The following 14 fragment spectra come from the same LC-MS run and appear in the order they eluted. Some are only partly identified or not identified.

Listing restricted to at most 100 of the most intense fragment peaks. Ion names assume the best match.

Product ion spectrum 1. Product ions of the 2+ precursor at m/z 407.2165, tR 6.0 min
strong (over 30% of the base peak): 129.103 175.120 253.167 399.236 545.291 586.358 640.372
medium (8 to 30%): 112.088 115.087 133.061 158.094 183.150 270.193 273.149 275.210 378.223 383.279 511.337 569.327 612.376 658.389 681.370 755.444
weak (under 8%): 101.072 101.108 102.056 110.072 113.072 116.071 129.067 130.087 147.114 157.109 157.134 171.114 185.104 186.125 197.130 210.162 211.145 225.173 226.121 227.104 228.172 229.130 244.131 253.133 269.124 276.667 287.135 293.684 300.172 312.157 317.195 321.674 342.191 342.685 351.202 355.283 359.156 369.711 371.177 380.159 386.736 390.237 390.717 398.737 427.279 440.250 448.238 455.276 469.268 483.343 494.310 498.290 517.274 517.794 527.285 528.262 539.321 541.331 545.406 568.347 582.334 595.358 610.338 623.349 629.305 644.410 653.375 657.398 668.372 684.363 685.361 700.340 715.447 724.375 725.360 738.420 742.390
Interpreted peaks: 101.07: a2, 102.06: imm E, 112.09: imm R-NH3, 129.07: b2, 133.06: y1, 158.09: a3, 276.67: b6^2, 342.19: b4, 359.16: y3, 427.28: a5, 455.28: b5, 610.34: y5-H2O, 653.38: a7, 681.37: b7, 685.36: y6, 724.38: y7-H2O, 725.36: y7-NH3, 742.39: y7
Best hit: AGGRIPEN (likely, 70%)

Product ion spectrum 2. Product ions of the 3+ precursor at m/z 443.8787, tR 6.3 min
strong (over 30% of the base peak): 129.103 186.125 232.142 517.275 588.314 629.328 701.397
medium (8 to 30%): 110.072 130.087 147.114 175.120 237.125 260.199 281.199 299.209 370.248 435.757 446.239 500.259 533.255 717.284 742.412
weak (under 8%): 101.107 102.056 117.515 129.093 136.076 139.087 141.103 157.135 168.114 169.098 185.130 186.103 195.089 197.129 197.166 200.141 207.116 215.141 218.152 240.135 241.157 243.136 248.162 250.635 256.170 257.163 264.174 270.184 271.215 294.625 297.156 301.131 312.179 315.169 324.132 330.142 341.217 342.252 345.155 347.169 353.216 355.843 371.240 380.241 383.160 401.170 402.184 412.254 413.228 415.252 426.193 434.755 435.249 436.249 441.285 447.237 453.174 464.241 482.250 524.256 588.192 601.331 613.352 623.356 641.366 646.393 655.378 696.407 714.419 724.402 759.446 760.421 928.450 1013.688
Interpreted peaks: 102.06: imm E, 110.07: imm H, 175.12: y1, 207.12: y3^2, 250.64: y4^2, 294.63: b5^2, 312.18: y2, 402.18: b3, 413.23: y3, 482.25: y4-H2O, 500.26: y4, 613.35: y5, 717.28: b6, 928.45: y8
Best hit: TFH[+15.9949]GEELSTHR (long shot, 30%)

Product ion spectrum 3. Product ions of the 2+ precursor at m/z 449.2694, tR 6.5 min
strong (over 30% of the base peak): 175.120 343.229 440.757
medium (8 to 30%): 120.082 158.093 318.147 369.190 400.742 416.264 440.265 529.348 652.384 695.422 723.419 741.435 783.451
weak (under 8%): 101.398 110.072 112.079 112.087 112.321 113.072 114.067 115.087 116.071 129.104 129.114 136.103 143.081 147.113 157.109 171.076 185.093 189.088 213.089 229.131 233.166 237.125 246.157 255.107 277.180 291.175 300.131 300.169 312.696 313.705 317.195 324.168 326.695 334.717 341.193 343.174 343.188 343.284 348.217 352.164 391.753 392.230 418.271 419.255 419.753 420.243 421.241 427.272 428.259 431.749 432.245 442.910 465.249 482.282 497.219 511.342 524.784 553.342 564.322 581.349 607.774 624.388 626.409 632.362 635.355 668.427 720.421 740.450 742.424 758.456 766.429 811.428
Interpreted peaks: 112.09: imm R-NH3, 115.09: int(AA-CO), 129.11: imm R, 143.08: int(AA), 157.11: y1-H2O, 158.09: y1-NH3, 175.12: y1, 185.09: a2, 213.09: b2, 229.13: y2-NH3, 246.16: y2, 291.18: b5^2, 300.17: y3-NH3, 317.20: y3, 326.70: b6^2, 334.72: y6-NH3^2, 341.19: a3, 343.23: y6^2, 352.16: b3-NH3, 369.19: b3, 392.23: y7-NH3^2, 400.74: y7^2, 416.26: y4, 440.27: parent-H2O^2, 440.76: parent-NH3^2, 465.25: b4-NH3, 529.35: y5, 564.32: b5-NH3, 581.35: b5, 624.39: a6, 635.36: b6-NH3, 652.38: b6, 668.43: y6-NH3, 695.42: a7, 723.42: b7, 783.45: y7-NH3
Best hit: PDRLVAAR (near certain, 99%)
Calculated monoisotopic mass: 896.5192 Da
Precursor mass error: +5.6 ppm
Bond coverage: 7 of 7

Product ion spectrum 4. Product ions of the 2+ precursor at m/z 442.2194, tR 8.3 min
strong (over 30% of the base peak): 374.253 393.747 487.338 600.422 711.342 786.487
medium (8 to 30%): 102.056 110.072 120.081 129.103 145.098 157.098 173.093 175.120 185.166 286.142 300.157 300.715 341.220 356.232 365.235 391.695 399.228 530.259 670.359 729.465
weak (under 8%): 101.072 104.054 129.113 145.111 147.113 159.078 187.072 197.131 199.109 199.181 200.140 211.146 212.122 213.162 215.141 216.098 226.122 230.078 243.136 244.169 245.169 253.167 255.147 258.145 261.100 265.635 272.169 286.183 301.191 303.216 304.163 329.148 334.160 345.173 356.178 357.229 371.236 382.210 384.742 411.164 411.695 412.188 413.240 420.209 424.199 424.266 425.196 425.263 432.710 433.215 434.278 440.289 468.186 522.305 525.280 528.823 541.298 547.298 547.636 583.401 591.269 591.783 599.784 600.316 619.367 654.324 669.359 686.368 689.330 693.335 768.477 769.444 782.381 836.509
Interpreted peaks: 102.06: imm E, 110.07: imm H, 129.10: y1-H2O, 145.10: a2, 147.11: y1, 173.09: b2, 244.17: y2, 301.19: y3, 356.18: y7^2, 391.70: y8^2, 433.22: parent-H2O^2, 525.28: y5, 654.32: y6, 693.34: y7-H2O, 711.34: y7, 782.38: y8
Best hit: TAGESHGPK (very likely, 90%)
Calculated monoisotopic mass: 882.4195 Da
Precursor mass error: +5.3 ppm
Bond coverage: 7 of 8

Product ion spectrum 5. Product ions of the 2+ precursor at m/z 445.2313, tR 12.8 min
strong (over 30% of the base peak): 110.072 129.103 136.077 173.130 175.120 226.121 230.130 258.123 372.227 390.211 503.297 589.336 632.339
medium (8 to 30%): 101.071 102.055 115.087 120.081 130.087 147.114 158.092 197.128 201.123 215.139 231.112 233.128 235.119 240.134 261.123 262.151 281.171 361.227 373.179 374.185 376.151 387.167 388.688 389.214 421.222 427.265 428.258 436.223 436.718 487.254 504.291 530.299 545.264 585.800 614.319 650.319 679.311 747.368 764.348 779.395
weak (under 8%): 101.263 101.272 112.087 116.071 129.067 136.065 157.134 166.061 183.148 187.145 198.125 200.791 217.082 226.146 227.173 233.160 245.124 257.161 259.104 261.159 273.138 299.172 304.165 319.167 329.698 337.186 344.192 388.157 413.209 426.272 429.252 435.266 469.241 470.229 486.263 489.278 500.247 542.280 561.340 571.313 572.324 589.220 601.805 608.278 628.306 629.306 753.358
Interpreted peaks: -
Best hit: unidentified

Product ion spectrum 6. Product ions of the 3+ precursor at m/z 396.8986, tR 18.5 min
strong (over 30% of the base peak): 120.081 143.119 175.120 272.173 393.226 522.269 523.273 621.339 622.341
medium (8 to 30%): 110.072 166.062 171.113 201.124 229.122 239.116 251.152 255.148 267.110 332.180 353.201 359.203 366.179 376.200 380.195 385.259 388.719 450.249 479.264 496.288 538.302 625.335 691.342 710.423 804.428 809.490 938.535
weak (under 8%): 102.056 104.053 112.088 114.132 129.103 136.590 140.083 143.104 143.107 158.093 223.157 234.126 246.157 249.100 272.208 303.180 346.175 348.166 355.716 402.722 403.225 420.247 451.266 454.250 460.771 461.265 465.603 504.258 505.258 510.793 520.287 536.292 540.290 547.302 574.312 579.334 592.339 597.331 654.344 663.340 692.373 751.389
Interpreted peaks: 102.06: imm E, 110.07: imm H, 112.09: imm R-NH3, 136.59: y2^2, 158.09: y1-NH3, 175.12: y1, 223.16: a2, 251.15: b2, 255.15: y2-NH3, 272.17: y2, 348.17: int(HEV-H2O), 355.72: y6^2, 359.20: y9^3, 366.18: int(HEV), 380.20: b3, 385.26: y3, 402.72: b7^2, 451.27: a4, 460.77: y8-H2O^2, 479.26: b4, 496.29: y4, 538.30: y9^2, 710.42: y6, 804.43: b7, 809.49: y7, 938.54: y8
Best hit: IHEVLTE[-18.0106]IPR (likely, 70%); or IHEVLT[-18.0106]EIPR (long shot, 15%)

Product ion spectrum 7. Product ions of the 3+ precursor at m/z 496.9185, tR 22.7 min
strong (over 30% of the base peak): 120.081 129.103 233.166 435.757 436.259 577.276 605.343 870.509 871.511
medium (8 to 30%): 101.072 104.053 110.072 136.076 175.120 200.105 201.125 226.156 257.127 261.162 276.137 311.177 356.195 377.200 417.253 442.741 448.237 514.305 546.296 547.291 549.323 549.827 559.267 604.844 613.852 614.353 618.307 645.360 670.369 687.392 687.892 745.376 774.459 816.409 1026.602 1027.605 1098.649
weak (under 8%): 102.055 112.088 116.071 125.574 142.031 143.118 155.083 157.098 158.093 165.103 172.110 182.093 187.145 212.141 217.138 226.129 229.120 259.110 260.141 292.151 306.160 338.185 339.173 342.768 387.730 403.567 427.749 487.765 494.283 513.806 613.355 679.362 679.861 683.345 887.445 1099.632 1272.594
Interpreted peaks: 102.06: imm E, 104.05: imm M, 112.09: imm R-NH3, 158.09: y1-NH3, 175.12: y1, 260.14: b2, 306.16: y2, 377.20: y3, 448.24: y4, 559.27: y5-H2O, 577.28: y5, 679.36: y13^2, 679.86: y13^2 isotope, 745.38: y7, 816.41: y8, 887.45: y9
Best hit: MKDLNAAS[-18.0106]VEAAMR (long shot, 35%)

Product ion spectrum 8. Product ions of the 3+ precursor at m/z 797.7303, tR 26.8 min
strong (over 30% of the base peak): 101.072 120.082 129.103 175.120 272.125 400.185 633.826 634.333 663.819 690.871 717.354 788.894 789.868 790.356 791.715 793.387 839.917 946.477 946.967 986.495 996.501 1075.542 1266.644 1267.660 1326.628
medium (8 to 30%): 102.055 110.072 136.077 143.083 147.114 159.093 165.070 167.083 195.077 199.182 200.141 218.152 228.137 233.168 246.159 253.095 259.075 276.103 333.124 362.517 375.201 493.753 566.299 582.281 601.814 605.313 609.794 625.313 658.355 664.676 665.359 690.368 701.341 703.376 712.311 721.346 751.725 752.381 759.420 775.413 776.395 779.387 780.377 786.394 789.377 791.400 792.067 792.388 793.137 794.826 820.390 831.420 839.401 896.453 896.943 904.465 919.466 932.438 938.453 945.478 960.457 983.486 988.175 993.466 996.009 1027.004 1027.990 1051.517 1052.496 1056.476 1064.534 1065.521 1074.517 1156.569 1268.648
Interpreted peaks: 101.07: imm Q, 102.06: imm E, 110.07: imm H, 120.08: imm F, 175.12: y1, 272.13: b3, 400.19: b4, 493.75: y8^2, 582.28: b6-H2O, 605.31: y5, 663.82: y11^2, 721.35: y12^2, 752.38: y6, 789.87: y13^2, 791.40: parent-H2O^3, 791.72: parent-NH3^3, 839.40: y14^2, 946.48: y16^2, 986.50: y8, 996.01: y17^2, 1051.52: y18-NH3^2, 1064.53: b10, 1326.63: y11
Best hit: DGVQVTLVHDPENPHFMALDR at M+1 (near certain, 99%)
Calculated monoisotopic mass: 2389.1485 Da
Bond coverage: 11 of 20

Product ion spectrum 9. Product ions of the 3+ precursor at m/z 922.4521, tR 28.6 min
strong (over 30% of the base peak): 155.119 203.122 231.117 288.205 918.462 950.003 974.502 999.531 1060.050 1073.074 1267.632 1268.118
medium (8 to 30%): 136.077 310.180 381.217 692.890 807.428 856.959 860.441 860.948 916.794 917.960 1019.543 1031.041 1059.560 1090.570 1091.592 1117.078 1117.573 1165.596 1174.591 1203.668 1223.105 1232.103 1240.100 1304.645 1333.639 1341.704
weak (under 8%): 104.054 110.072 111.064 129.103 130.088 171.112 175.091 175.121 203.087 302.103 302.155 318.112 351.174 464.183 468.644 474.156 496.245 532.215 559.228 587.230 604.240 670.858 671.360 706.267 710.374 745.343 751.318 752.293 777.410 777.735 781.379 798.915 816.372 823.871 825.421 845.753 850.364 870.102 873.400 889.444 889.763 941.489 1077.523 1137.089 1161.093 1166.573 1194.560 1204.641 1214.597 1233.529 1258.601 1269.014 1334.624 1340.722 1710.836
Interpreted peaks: 104.05: imm M, 110.07: imm H, 129.10: y1-H2O, 130.09: y1-NH3, 136.08: imm Y, 203.12: a2, 231.12: b2, 302.10: int(ADD), 302.16: b3, 310.18: y2, 318.11: int(MAD), 381.22: y3, 496.25: y4, 532.22: b5, 670.86: y12^2, 671.36: y12^2 isotope, 860.44: y16^2, 860.95: y16^2 isotope, 873.40: b17^2, 917.96: y17^2, 918.46: y17^2 isotope, 974.50: y18^2, 1019.54: y9, 1031.04: y19^2, 1059.56: y20^2, 1090.57: y10, 1117.08: y21^2, 1117.57: y21^2 isotope, 1165.60: y22-H2O^2, 1174.59: y22^2, 1203.67: y11, 1223.11: y23-H2O^2, 1232.10: y23^2, 1258.60: y24-H2O^2, 1267.63: y24^2, 1340.72: y12
Best hit: VMADDDGLIDANGHHIAPALELDAYK at M+1 (near certain, 99%)
Calculated monoisotopic mass: 2763.3174 Da
Bond coverage: 16 of 25

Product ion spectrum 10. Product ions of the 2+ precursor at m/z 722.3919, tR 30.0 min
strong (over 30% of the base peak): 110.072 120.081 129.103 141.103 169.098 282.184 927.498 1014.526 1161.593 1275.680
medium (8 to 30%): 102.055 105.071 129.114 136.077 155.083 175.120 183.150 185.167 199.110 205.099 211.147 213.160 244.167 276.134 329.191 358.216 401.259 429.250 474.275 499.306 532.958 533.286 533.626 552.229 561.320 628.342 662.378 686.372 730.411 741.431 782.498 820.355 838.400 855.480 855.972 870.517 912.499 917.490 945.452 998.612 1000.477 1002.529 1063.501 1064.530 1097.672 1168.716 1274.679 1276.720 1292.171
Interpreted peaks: 102.06: imm E, 120.08: imm F, 129.11: imm R, 141.10: a2, 155.08: int(GP), 169.10: b2, 175.12: y1, 183.15: int(PL-CO), 211.15: int(PL), 282.18: b3, 329.19: y3, 358.22: int(PLF), 401.26: a4, 429.25: b4, 499.31: y5, 628.34: y6, 686.37: y13^2, 741.43: y7, 927.50: y9, 1014.53: y10, 1161.59: y11, 1274.68: y12, 1275.68: y12 isotope
Best hit: APLFSGEIEGIGPR at M+1 (near certain, 99%)
Calculated monoisotopic mass: 1441.7565 Da
Bond coverage: 10 of 13

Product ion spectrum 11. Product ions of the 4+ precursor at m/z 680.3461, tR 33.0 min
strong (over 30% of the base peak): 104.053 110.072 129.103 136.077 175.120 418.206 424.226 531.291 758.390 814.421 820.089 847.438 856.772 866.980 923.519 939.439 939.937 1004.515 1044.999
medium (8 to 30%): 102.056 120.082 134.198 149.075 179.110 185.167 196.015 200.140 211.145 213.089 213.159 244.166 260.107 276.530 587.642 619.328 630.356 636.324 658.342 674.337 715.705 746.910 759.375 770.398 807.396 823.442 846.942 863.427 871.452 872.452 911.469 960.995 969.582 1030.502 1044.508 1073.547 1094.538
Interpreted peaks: 102.06: imm E, 104.05: imm M, 110.07: imm H, 120.08: imm F, 136.08: imm Y, 175.12: y1, 260.11: b2, 418.21: y4, 531.29: y5, 630.36: y6, 715.71: y19^3, 746.91: y13^2, 820.09: y22^3, 846.94: y15^2, 847.44: y15^2 isotope, 911.47: y16^2, 939.44: b16^2, 939.94: b16^2 isotope, 961.00: y17^2, 1004.52: y18^2, 1044.51: b18^2
Best hit: MQEALHSVEAEFGREYPLVIGGER at M+1 (near certain, 99%)
Calculated monoisotopic mass: 2716.3279 Da
Bond coverage: 12 of 23

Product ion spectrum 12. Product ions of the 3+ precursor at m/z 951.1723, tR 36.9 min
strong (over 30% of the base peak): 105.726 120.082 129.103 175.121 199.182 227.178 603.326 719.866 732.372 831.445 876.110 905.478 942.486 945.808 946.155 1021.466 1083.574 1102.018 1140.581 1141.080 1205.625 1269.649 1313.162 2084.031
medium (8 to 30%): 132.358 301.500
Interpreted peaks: 120.08: imm F, 175.12: y1, 199.18: a2, 227.18: b2, 603.33: y5, 732.37: y6, 831.45: y7, 1083.57: y19^2, 1141.08: y20^2, 1269.65: y22^2, 1313.16: y23^2
Best hit: LLSEKDATAIRGFFDQ[+0.9840]NLVEPVTMR (toss-up, 50%); or LLSEKDATAIRGFFDQN[+0.9840]LVEPVTMR (long shot, 30%)

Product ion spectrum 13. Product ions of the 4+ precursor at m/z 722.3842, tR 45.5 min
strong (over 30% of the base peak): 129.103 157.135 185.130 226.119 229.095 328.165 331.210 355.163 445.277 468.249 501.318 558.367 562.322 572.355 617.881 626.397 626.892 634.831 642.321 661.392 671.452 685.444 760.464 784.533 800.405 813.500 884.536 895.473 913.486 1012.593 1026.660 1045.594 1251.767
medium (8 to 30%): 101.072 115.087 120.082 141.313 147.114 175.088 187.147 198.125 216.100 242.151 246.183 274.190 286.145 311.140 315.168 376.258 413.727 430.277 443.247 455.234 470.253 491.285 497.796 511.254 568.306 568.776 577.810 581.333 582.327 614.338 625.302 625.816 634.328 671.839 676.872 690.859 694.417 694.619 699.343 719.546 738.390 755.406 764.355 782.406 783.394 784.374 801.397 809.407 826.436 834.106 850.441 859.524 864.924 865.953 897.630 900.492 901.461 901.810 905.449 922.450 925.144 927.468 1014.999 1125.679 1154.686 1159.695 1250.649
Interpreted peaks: 120.08: imm F, 129.10: y1-H2O, 147.11: y1, 157.14: a2, 185.13: b2, 376.26: y3, 491.29: y4, 562.32: y5, 661.39: y6, 760.46: y7, 834.11: y23^3, 859.52: y8, 864.92: b15^2, 901.46: y24^3, 925.14: y25^3, 1045.59: y10, 1250.65: y23^2
Best hit: IAW[+15.9949]EEAEHASKFAELLGEVVVADTKK (long shot, 30%); or IAWEEAEH[+15.9949]ASKFAELLGEVVVADTKK (long shot, 5%)

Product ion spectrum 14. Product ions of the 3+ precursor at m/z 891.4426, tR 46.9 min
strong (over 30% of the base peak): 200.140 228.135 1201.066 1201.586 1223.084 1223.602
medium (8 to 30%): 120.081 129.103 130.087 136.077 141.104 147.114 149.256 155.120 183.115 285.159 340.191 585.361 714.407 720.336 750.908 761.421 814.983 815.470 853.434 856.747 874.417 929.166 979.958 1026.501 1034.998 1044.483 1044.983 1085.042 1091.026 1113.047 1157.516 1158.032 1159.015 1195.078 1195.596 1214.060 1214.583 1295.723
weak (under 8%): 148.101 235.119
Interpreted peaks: 120.08: imm F, 129.10: y1-H2O, 130.09: y1-NH3, 136.08: imm Y, 147.11: y1, 200.14: a2, 228.14: b2, 285.16: b3, 585.36: y5, 714.41: y6, 1026.50: y17-NH3^2, 1035.00: y17^2, 1113.05: y19^2, 1214.06: y21-H2O^2, 1214.58: y21-NH3^2, 1223.08: y21^2
Best hit: NIGYGVVTPQLEEMFLEEPELVK plus a potassium ion in place of a proton (+37.956 Da), site not determined (toss-up, 40%)

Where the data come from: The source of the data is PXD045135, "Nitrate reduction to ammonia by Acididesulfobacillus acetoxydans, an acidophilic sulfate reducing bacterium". This sample is of Acididesulfobacillus acetoxydans origin. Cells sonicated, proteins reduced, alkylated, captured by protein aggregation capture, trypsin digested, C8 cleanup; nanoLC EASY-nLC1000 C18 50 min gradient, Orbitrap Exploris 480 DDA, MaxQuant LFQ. Recorded for this sample: strain: DSM 29876; material: cells; medium: anoxic basal medium with glycerol and yeast extract; time: mid-exponential phase; treatment: nitrate as electron acceptor (20 mM nitrate). Protease: trypsin. Which instrument and fragmentation? Orbitrap Exploris 480 and HCD.